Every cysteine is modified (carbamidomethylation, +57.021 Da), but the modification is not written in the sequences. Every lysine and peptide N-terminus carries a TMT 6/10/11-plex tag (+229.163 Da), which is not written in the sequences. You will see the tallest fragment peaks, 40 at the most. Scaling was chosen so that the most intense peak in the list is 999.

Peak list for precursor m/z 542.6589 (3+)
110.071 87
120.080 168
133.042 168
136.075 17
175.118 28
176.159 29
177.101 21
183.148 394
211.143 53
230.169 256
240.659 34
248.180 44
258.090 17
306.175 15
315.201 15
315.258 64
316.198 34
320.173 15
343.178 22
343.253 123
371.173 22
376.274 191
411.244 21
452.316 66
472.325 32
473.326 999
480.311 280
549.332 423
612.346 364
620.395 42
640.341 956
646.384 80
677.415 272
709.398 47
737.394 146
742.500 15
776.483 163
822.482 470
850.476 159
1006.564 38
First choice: IHCPIVGFPK
Reliability: 99%
Modifications: only the fixed ones | Chemical formula: C71[13C]8H126N16[15N]2O16S | Precursor mass error: +1.2 ppm | Share of listed intensity explained: 87% | Backbone bonds with an ion: 9 of 9 | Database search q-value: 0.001 | Precursor neutral mass: 1624.955 Da | Order not shown by the fragments: none
Peak annotations: 110.071 = Imm-H | 120.080 = Imm-F | 133.042 = Imm-C(cam) | 183.148 = internal PI-CO | 211.143 = internal PI | 230.169 = cleaved tag | 240.659 = b2 2+ | 258.090 = internal CP | 315.258 = a1 | 343.253 = b1 | 371.173 = internal CPI | 376.274 = y1 | 452.316 = a2 | 473.326 = y2 | 480.311 = b2 | 612.346 = a3 | 620.395 = y3 | 640.341 = b3 | 677.415 = y4 | 709.398 = a4 | 737.394 = b4 | 776.483 = y5 | 822.482 = a5 | 850.476 = b5 | 1006.564 = b7

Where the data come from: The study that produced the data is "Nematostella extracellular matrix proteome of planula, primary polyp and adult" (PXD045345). The biological source of the sample is Nematostella vectensis. Protease for the digest: trypsin. The instrument was Q Exactive.